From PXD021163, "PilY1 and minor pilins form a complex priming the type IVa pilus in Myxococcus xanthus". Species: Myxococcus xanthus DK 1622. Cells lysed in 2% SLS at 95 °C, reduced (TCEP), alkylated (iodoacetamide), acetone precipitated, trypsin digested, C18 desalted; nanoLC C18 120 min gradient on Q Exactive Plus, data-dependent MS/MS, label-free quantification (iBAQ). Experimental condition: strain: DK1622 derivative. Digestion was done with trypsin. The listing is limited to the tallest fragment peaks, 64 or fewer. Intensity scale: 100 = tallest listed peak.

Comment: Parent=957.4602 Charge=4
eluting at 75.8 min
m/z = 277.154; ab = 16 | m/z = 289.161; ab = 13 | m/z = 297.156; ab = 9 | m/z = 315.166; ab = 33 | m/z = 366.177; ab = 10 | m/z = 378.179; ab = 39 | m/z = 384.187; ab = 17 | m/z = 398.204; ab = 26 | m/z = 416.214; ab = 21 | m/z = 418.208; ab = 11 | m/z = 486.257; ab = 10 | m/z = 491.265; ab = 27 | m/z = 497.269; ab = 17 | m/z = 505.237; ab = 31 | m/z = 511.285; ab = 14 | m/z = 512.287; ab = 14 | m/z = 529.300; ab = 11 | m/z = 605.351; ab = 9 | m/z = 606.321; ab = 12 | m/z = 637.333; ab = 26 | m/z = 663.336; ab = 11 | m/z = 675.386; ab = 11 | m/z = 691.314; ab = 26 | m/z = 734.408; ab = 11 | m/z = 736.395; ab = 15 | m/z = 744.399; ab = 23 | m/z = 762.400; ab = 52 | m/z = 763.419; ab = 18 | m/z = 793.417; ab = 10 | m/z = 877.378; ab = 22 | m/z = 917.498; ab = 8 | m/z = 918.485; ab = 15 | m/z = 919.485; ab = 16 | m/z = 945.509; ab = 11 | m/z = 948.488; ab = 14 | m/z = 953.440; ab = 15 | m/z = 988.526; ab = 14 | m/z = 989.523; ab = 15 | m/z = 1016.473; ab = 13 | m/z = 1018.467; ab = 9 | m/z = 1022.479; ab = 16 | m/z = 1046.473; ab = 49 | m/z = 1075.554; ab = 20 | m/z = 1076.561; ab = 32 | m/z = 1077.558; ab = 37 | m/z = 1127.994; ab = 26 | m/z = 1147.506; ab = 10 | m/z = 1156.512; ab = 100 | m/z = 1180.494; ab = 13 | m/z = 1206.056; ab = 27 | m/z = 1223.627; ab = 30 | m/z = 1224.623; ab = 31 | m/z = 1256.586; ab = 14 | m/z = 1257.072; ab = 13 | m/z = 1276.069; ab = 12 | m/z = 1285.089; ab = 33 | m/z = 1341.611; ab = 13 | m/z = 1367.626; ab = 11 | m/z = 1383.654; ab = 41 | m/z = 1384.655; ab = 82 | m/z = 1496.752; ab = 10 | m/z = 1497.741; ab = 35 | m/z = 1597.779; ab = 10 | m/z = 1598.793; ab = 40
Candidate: YLTDLGVPASQLGTVGYGETRPVNSASSEDAWSENR
Assignment confidence: 0.99
Other contenders: none
Monoisotopic mass: 3825.8082 Da
Error: +0.9 ppm
Cleavages seen: 18 of 35
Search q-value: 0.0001
From protein: OmpA family protein (MXAN_5152, Q1D218)
Protein's organism: Myxococcus xanthus
Neutral mass: 3825.812 Da
Order not fixed by the main ion series: Y1-L2, T3-L5, P8-Q11, G18-E19, T20-A26, S27-E29, D30-A31, N35-R36
What each peak is:
- 289.16: y_2+ +NR
- 418.21: y_3+ +E
- 505.24: y_4+ +S
- 691.31: y_5+ +W
- 877.38: y_7+ +DA
- 1180.49: y_10+ +SSE
- 953.44: y_17++
- 1046.47: y_19++ +GE
- 1127.99: y_20++ +Y
- 1156.51: y_21++ +G
- 1206.06: y_22++ +V
- 1256.59: y_23++ +T
- 1285.09: y_24++ +G
- 1341.61: y_25++ +L
- 1022.48: y_29+++
- 277.15: b_2+ +YL
- 606.32: b_5+ +TDL
- 663.34: b_6+ +G
- 762.40: b_7+ +V
- 1147.51: y_21-H2O++
- 1276.07: y_24-H2O++
- 744.40: b_7-H2O+
- 734.41: a_7+
- 384.19: internal-PASQ
- 398.20: internal-PVNS
- 497.27: internal-PASQL
Likely also present: TNVTLC[+57.0215]FSANQALLC[+57.0215]AK [z=2] - b_3+ 315.17, y_3+ 378.18, b_4+ 416.21, y_4+ 491.27, b_5+ 529.30, y_6+ 675.39, y_9+ 988.53, y_10+ 1075.55